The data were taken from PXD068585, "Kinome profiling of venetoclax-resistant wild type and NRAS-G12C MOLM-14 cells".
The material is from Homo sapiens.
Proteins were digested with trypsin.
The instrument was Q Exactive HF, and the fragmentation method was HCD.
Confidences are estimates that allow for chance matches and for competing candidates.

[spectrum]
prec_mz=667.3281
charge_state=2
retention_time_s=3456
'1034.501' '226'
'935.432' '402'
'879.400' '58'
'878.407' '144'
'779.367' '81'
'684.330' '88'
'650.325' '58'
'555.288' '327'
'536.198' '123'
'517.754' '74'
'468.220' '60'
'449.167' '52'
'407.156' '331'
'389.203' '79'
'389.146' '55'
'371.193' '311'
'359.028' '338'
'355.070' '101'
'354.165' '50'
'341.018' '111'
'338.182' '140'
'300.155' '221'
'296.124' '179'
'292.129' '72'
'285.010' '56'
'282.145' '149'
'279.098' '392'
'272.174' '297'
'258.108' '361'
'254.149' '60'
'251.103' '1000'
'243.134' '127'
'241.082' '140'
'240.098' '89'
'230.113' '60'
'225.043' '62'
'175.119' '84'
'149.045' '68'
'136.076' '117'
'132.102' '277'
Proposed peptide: [+42.0106]-GSIVGGHEPGEPR
Reliability: 0.50
Other possibilities: something unlisted, probability 0.50
Precursor neutral mass: 1332.642 Da
Peak labels: y1 (175.12), y2 (272.17), b3-H2O (282.15), b3 (300.16), y9^2 (468.22), y10^2 (517.75), y5 (555.29), b7 (650.33), y6 (684.33), b8 (779.37), y8 (878.41), y9 (935.43), y10 (1034.50)